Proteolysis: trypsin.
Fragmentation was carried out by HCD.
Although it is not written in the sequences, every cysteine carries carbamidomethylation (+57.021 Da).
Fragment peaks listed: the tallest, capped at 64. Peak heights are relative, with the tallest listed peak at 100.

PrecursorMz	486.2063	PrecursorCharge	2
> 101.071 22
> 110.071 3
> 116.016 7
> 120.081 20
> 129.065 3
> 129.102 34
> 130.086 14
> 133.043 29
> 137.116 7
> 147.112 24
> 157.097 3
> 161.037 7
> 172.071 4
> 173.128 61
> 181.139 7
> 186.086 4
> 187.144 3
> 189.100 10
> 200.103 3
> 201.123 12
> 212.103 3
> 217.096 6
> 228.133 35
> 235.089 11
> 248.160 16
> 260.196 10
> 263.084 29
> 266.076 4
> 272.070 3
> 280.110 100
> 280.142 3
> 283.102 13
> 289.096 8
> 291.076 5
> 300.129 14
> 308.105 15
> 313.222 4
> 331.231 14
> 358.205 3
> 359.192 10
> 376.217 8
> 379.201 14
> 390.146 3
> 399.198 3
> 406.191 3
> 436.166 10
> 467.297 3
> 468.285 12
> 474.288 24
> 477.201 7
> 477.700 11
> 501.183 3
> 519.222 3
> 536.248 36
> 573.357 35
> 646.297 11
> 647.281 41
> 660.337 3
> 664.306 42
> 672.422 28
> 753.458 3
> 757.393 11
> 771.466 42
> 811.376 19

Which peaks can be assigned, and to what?
147.11: y(1) +K
248.16: y(2) +T
376.22: y(3) +Q
536.25: y(4) +C
664.31: y(5) +Q
811.38: y(6) +F
406.19: y(6)++
308.11: b(2) +CF
436.17: b(3) +Q
129.10: y(1)-H2O
130.09: y(1)-NH3
358.21: y(3)-H2O
359.19: y(3)-NH3
519.22: y(4)-NH3
646.30: y(5)-H2O
647.28: y(5)-NH3
133.04: a(1)
280.11: a(2)
477.20: parent-H2O++
289.10: internal QC
390.15: internal CQT
101.07: immonium Q
120.08: immonium F

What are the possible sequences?
CFQCQTK
Probability correct: 99%
Other possibilities: -

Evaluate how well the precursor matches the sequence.
m/z (calc) = 486.2073; error = -2.1 ppm.

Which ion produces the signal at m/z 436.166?
m/z: 436.166 | Ion: b(3) | Description: the first 3 residues (CFQ), charge 1+

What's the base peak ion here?
What appears at m/z 280.110 is a(2), namely the first 2 residues (CF), charge 1+, minus CO.

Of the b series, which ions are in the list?
b2 and b3.